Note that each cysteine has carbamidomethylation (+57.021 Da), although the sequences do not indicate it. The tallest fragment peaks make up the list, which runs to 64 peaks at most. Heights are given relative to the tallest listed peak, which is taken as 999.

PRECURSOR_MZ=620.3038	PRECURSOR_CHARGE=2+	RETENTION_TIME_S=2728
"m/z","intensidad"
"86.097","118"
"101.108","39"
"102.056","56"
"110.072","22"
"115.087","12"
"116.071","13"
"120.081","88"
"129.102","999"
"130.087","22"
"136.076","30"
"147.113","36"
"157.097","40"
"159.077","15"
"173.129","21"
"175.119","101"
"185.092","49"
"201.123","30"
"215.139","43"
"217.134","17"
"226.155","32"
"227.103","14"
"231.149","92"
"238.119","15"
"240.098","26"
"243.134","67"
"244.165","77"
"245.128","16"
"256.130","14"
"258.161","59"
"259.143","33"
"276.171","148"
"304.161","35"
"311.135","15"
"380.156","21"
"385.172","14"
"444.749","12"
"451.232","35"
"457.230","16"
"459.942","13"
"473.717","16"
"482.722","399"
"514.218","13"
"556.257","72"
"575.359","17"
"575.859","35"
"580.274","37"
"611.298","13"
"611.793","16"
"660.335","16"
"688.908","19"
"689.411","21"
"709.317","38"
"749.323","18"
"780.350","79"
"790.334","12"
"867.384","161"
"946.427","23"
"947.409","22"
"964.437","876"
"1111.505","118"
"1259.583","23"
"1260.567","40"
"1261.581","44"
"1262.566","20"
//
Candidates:
1. KFPSAEEFER 0.99
Explained intensity: 57%; Bond coverage: 9 of 9; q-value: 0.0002; From protein: Ubiquinone/menaquinone biosynthesis C-methyltransferase UbiE (ubiE, A0ABX6EH67); Order not shown by the fragments: none
Peak labels: a1+ = 101.108, imm. E = 102.056, imm. F = 120.081, PS-CO internal = 157.097, SA internal = 159.077, y1+ = 175.119, PS internal = 185.092, FP-CO internal = 217.134, PSA-H2O internal = 238.119, FP internal = 245.128, PSA internal = 256.130, b2-H2O+ = 258.161, b2-NH3+ = 259.143, b2+ = 276.171, y2+ = 304.161, PSAE internal = 385.172, y3+ = 451.232, y8-H2O++ = 473.717, y8++ = 482.722, PSAEE internal = 514.218, y9++ = 556.257, y4+ = 580.274, parent-H2O++ = 611.298, parent-NH3++ = 611.793, b6+ = 660.335, y5+ = 709.317, y6+ = 780.350, y7+ = 867.384, y8-H2O+ = 946.427, y8-NH3+ = 947.409, y8+ = 964.437, y9+ = 1111.505

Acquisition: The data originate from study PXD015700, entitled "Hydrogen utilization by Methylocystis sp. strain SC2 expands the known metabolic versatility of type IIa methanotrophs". The sample was prepared from Methylocystis hydrogenophila. Conditions of this sample: strain: SC2; material: cells. Enzyme: trypsin. MS/MS acquired on Q Exactive.